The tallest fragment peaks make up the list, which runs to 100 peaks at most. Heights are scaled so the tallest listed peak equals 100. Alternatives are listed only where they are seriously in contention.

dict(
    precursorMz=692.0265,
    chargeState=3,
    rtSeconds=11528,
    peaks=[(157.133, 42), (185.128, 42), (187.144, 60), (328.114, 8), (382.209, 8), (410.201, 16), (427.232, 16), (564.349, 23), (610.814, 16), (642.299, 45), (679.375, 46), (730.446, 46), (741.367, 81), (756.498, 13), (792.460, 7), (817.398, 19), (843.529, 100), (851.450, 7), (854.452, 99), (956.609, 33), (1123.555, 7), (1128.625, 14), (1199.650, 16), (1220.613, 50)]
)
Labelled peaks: 564.349 (y4), 679.375 (y5 +D), 792.460 (y6 +I), 1123.555 (y9 +DDT), 1220.613 (y10 +P), 610.814 (y10^2), 642.299 (b5), 741.367 (b6 +V), 854.452 (b7 +L), 328.114 (int PDD)
Best hit: C[Carbamidomethyl]IRPDVLPDDTIDLLYR
Certainty: 0.90
Modified residues: carbamidomethylation on C1
Share of listed intensity explained: 47%
Bond coverage: 7 of 16
Protein match: IrrE N-terminal-like domain-containing protein (PP_5400, Q88BY7)
Residues: 334-350
Taxon: Pseudomonas putida

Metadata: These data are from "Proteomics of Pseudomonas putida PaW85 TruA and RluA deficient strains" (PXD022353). The sample is from Pseudomonas putida KT2440. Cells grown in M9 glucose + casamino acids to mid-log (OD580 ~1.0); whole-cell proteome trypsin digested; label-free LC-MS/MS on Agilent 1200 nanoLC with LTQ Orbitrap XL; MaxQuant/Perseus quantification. Conditions of this sample: strain: PaW85 (KT2440 isogenic); material: whole cells; genotype: wild type; medium: M9 glucose + casamino acids; time: mid-log phase. Peptides were produced with trypsin as the protease. Data were collected on LTQ Orbitrap XL.